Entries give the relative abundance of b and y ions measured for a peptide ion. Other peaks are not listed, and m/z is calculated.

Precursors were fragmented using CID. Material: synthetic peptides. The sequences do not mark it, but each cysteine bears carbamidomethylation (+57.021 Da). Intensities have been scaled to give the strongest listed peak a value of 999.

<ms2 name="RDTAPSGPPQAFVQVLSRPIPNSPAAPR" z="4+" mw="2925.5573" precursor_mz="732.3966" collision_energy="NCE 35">
<mz>256.153 272.135 299.669 343.209 391.693 392.560 405.217 414.246 440.220 444.220 504.249 510.285 511.299 534.974 539.767 541.273 567.997 588.336 598.331 613.302 617.020 628.305 631.852 636.674 640.699 662.836 669.025 683.385 685.326 688.394 706.720 712.374 715.736 737.928 739.071 748.087 767.094 776.399 777.085 782.379 796.104 801.957 806.096 809.426 828.455 832.941 838.447 851.492 852.134 862.126 876.457 879.432 885.817 922.510 924.159 925.026 954.508 960.544 1003.034 1007.490 1019.563 1024.574 1059.576 1073.100 1078.528 1108.103 1121.626 1150.137 1165.124 1208.640 1225.596 1324.664</mz>
<ab>30 40 50 30 40 20 340 30 30 120 50 80 210 40 280 50 60 480 110 290 30 70 739 180 40 290 100 20 280 989 210 60 60 30 10 310 290 549 200 60 20 769 250 599 220 639 10 420 130 40 310 30 80 30 10 410 390 200 10 30 190 50 999 290 60 10 20 10 20 50 30 20</ab>
<ann>"y5++" "b2" "y6++" "y3" "b8++" "y11+++" "y8++" "y4" "b9++" "b4" "b10++" "y10++" "y5" "y15+++" "b11++" "b5" "y16+++" "y11++" "y6" "b12++" "y17+++" "b6" "y12++" "b18+++" "y18+++" "b13++" "b19+++" "y19+++" "b7" "y13++" "b20+++" "y7" "y20+++" "y14++" "b21+++" "y21+++" "y22+++" "b15++" "b22+++" "b8" "y23+++" "y15++" "b23+++" "y8" "y24+++" "b16++" "b24+++" "y16++" "y25+++" "b25+++" "b17++" "b9" "y26+++" "y9" "y27+++" "y17++" "b18++" "y18++" "b19++" "b10" "y10" "y19++" "b20++" "y20++" "b11" "b21++" "y21++" "y22++" "b22++" "b23++" "b12" "b13"</ann>
</ms2>

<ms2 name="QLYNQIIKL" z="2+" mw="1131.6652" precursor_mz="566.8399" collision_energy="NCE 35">
<mz>242.150 260.197 373.281 446.269 486.365 501.293 614.424 728.466 760.399 873.483 891.530</mz>
<ab>166 999 250 83 250 166 83 333 83 500 416</ab>
<ann>"b2" "y2" "y3" "y7++" "y4" "b8++" "y5" "y6" "b6" "b7" "y7"</ann>
</ms2>

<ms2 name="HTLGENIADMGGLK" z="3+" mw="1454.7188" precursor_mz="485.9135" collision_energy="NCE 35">
<mz>269.635 317.218 326.656 346.176 374.240 383.198 402.718 409.219 418.717 459.739 476.230 505.280 538.262 541.750 570.261 598.772 620.307 652.305 655.314 691.344 765.389 804.428</mz>
<ab>10 20 80 110 90 759 50 20 370 40 60 60 50 30 20 10 420 569 50 999 100 20</ab>
<ann>"b5++" "y3" "b6++" "y7++" "y4" "b7++" "y8++" "b4" "b8++" "y9++" "b9++" "y5" "b5" "b10++" "b11++" "b12++" "y6" "b6" "b13++" "y7" "b7" "y8"</ann>
</ms2>

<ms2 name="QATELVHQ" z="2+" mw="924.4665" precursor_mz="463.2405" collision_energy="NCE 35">
<mz>284.135 363.693 383.204 496.288 625.330 726.378</mz>
<ab>999 272 726 818 545 272</ab>
<ann>"y2" "y6++" "y3" "y4" "y5" "y6"</ann>
</ms2>

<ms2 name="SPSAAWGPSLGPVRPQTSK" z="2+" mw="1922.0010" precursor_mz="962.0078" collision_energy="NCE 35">
<mz>335.193 343.161 414.198 485.277 541.819 560.304 600.278 633.862 657.299 662.373 682.359 716.405 754.352 755.412 790.931 794.915 815.473 826.449 841.384 845.439 869.965 888.955 912.526 918.492 954.468 969.548 1011.489 1082.632 1108.542 1169.664 1207.611 1266.716 1323.738 1363.712 1509.817 1580.854 1588.823 1651.891 1689.871 1738.923</mz>
<ab>30 10 90 20 40 160 110 60 110 110 10 140 20 320 150 10 30 200 140 30 330 40 230 120 40 410 40 120 10 50 40 659 999 240 280 70 40 10 20 20</ab>
<ann>"y3" "b4" "b5" "y9++" "y10++" "y5" "b6" "y12++" "b7" "y13++" "b14++" "y6" "b8" "y14++" "y15++" "b16++" "y7" "y16++" "b9" "b17++" "y17++" "b18++" "y8" "y18++" "b10" "y9" "b11" "y10" "b12" "y11" "b13" "y12" "y13" "b14" "y14" "y15" "b16" "y16" "b17" "y17"</ann>
</ms2>